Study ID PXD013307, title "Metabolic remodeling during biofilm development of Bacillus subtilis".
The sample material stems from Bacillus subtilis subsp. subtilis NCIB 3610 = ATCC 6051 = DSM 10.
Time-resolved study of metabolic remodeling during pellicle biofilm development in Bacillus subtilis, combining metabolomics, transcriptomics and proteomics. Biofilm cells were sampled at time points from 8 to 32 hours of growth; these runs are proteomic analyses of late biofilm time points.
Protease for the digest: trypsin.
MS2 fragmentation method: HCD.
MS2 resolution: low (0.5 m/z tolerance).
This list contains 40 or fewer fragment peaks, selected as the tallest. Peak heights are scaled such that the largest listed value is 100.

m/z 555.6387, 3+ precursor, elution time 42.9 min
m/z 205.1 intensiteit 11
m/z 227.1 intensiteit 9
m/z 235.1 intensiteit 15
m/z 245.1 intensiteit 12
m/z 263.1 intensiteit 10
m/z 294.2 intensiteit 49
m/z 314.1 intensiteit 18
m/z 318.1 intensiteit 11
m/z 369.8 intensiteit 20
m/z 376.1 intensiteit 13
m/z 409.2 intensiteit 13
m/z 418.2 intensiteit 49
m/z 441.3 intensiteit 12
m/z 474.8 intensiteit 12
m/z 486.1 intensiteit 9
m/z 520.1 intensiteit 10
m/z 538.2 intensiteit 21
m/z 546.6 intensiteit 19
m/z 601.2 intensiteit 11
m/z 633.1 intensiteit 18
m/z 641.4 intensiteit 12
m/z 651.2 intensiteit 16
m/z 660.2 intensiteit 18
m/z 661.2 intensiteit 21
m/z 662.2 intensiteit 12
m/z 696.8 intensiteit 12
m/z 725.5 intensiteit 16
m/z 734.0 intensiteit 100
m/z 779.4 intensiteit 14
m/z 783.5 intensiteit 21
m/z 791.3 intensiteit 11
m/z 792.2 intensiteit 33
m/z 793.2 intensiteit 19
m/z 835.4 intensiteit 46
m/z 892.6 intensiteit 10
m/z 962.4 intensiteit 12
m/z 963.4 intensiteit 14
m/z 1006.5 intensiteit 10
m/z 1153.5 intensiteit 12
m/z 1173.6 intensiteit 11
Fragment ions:
- y2+ +FK, 294.2
- y3+ +D, 409.2
- y3++, 205.1
- y4+ +E, 538.2
- y5+ +L, 651.2
- y6+ +K, 779.4
- y7+ +I, 892.6
- y8+ +N, 1006.5
- y9+ +F, 1153.5
- y12++ +GQQ, 734.0
- y13++ +V, 783.5
- y4-H2O+, 520.1
- y10++ or b6-H2O+, 641.4
Match: VVGQQFNIKLEDFK
Confidence: 0.99
Precursor error: +0.5 ppm | Cleavages seen: 10 of 13 | Taxon: Bacillus subtilis | Neutral mass: 1663.894 Da | Stretches of unproven order: G3-Q5, F13-K14